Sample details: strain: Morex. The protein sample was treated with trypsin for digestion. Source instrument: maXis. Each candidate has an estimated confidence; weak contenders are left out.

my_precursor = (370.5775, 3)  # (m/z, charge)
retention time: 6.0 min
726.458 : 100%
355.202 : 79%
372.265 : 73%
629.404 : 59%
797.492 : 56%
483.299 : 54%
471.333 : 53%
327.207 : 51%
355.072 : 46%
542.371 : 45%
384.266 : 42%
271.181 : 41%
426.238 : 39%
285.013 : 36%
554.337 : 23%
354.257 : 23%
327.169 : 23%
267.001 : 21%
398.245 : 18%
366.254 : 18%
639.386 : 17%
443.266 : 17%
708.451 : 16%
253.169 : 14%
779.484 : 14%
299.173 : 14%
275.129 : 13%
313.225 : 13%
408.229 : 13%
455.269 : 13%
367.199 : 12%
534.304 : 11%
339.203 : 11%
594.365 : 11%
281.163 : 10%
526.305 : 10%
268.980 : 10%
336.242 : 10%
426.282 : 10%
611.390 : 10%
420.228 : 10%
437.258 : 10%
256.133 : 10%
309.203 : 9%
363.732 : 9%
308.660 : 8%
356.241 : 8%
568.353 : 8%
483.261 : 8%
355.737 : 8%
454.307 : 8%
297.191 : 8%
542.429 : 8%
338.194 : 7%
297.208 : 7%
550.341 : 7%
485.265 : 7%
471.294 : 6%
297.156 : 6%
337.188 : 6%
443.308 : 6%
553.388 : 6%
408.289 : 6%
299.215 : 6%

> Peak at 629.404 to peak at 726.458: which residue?
Delta = 97.054; match: proline (P) (residue mass 97.053).

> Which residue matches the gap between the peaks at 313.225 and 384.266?
Peak-to-peak difference 71.041; matches alanine (A), residue mass 71.037.

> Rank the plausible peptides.
LAKAPSAVKPK
Chance of being right: 99%

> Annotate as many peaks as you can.
y7: 726.458
int(PSAV): 355.202
y3: 372.265
y6: 629.404
y8: 797.492
int(PSAVK): 483.299
y4: 471.333
y5: 542.371
b4: 384.266
int(AKA): 271.181
int(APSA): 327.169
b4-H2O: 366.254
b7: 639.386
y7-H2O: 708.451
y8-H2O: 779.484
b3: 313.225
y6-H2O: 611.390
int(APS): 256.133
y9+++: 309.203
y7++: 363.732
b6: 568.353
y4-NH3: 454.307
b6-H2O: 550.341